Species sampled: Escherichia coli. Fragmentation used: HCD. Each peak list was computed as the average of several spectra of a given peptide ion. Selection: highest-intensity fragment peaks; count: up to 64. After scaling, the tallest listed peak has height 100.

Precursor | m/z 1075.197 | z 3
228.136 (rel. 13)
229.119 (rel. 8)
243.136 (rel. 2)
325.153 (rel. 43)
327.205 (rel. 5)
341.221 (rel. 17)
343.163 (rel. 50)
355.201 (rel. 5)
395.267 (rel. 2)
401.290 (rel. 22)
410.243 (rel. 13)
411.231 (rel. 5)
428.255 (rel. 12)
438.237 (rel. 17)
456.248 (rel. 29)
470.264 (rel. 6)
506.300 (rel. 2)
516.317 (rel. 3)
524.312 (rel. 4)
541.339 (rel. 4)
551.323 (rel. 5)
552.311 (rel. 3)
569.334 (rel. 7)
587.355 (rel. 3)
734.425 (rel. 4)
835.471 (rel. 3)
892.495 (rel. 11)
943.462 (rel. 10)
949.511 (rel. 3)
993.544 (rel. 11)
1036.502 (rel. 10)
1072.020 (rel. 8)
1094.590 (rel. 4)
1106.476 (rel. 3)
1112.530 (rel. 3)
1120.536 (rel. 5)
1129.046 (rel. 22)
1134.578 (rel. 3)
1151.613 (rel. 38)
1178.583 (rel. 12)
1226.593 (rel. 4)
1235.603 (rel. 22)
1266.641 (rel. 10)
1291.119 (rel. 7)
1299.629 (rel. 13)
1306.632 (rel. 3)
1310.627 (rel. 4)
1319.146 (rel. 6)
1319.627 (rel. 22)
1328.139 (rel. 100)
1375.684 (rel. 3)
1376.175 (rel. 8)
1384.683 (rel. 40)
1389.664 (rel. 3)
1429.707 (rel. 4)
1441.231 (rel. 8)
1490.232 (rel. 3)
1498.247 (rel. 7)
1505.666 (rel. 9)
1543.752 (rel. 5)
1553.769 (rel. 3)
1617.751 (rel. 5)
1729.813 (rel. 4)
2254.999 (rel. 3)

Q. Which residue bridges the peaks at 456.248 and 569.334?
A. Difference 113.086, in line with leucine or isoleucine (L/I) (residue mass 113.084).

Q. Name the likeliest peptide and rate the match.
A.
1. EVNLLGQNVNAWRGENYDGTTGTFADLLR [secure]

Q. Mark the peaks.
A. 228.14 (NL internal) | 229.12 (b_2) | 325.15 (b_3-H2O) | 327.21 (VNL internal) | 341.22 (NLL internal) | 343.16 (b_3) | 401.29 (y_3) | 428.26 (a_4) | 438.24 (b_4-H2O) | 456.25 (b_4) | 516.32 (y_4) | 541.34 (a_5) | 551.32 (b_5-H2O) | 552.31 (b_5-NH3) | 569.33 (b_5) | 587.36 (y_5) | 734.43 (y_6) | 835.47 (y_7) | 892.50 (y_8) | 943.46 (y_17^2) | 949.51 (b_9-H2O) | 993.54 (y_9) | 1036.50 (y_18^2) | 1072.02 (y_19^2) | 1094.59 (y_10) | 1120.54 (y_20-NH3^2) | 1129.05 (y_20^2) | 1151.61 (y_11) | 1178.58 (y_21^2) | 1226.59 (y_22-H2O^2) | 1235.60 (y_22^2) | 1266.64 (y_12) | 1291.12 (y_23-NH3^2) | 1299.63 (y_23^2) | 1310.63 (b_24-NH3^2) | 1319.63 (y_24-NH3^2) | 1328.14 (y_24^2) | 1375.68 (y_25-H2O^2) | 1376.18 (y_25-NH3^2) | 1384.68 (y_25^2) | 1429.71 (y_13) | 1441.23 (y_26^2) | 1498.25 (y_27^2) | 1543.75 (y_14) | 1729.81 (y_16)